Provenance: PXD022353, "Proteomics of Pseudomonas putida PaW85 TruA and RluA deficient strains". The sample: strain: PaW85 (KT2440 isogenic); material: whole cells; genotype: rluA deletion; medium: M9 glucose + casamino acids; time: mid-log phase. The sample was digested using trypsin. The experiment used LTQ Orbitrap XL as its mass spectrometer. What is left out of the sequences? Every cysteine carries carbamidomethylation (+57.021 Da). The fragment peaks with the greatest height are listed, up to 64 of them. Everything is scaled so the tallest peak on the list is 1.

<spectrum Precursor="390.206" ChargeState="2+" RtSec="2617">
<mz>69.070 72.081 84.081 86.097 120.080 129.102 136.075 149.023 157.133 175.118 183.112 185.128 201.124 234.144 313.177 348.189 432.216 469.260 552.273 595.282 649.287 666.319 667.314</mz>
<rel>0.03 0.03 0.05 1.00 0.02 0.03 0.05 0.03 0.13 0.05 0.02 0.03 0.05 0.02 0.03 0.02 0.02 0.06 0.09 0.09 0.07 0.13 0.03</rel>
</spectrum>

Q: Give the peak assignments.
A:
84.081,immonium K-NH3
86.097,immonium L/I
120.080,immonium F
129.102,y1-H2O+
234.144,y2+
348.189,y3+
432.216,b4+
552.273,y5+
649.287,y6-NH3+
666.319,y6+

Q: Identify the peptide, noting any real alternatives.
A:
1) INGFNSK: 0.98

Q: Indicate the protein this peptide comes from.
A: Phosphoenolpyruvate carboxykinase (ATP) (pckA, A5VX32), residues 401 to 407.